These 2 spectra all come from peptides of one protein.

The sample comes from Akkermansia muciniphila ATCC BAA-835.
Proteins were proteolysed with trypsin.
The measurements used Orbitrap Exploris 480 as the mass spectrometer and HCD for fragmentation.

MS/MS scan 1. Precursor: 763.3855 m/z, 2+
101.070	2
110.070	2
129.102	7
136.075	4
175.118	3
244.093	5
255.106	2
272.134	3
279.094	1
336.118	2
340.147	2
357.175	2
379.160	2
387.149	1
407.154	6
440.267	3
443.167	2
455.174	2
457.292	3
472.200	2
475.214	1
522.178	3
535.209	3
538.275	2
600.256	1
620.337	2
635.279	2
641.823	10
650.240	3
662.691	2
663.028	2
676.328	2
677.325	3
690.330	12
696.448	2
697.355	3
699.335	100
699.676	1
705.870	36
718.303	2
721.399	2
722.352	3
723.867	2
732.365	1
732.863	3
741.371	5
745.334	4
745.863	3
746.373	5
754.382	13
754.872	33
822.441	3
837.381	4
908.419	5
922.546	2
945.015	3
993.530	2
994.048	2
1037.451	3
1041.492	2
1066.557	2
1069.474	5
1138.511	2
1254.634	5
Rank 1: DRGMMLTTYPGRK
Confidence: 99%
Annotated peaks: 129.102 y1-H2O, 136.075 immonium Y, 255.106 b2-NH3, 272.134 b2, 440.267 y4-NH3, 443.167 b4-NH3, 457.292 y4, 690.330 b12^2, 697.355 y12-NH3^2, 705.870 y12^2, 721.399 y6, 754.382 precursor-H2O^2, 754.872 precursor-NH3^2, 822.441 y7, 1066.557 y9, 1069.474 b9, 1254.634 y11
Probable second peptide in the scan: VGDDTEADTCTEIR/2 at m/z 762.83, with 175.118 y1, 387.149 b4, 722.352 y6, 837.381 y7, 1037.451 y9

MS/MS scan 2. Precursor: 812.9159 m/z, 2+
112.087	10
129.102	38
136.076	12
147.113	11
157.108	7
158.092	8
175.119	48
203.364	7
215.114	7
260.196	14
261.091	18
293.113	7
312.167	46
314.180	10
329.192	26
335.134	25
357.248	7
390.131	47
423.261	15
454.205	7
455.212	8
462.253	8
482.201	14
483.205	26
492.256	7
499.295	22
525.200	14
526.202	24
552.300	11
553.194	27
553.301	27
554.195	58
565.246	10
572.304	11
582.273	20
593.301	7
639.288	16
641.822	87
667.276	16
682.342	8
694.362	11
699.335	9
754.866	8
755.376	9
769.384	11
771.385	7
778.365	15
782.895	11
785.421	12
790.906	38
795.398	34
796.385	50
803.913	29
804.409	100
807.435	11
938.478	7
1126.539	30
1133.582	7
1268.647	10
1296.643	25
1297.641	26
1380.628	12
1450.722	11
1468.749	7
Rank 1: VKDRGMMLTTYPGR
Confidence: 99%
Annotated peaks: 112.087 immonium R-NH3, 136.076 immonium Y, 157.108 y1-H2O, 158.092 y1-NH3, 175.119 y1, 215.114 y2-NH3, 312.167 y3-NH3, 329.192 y3, 492.256 y4, 499.295 b4, 593.301 y5, 641.822 y11^2, 699.335 y12^2, 754.866 y13-NH3^2, 803.913 precursor-H2O^2, 804.409 precursor-NH3^2, 807.435 y7, 938.478 y8, 1126.539 y10, 1133.582 b10, 1268.647 a11, 1296.643 b11, 1297.641 b11 isotope, 1380.628 y12-NH3, 1450.722 b13

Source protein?
Uncharacterized protein (Amuc_0174, B2ULX4).

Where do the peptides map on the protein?
VKDRGMMLTTYPGR (238-251), DRGMMLTTYPGRK (240-252).

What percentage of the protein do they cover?
Covered residues: 15/285 (5%).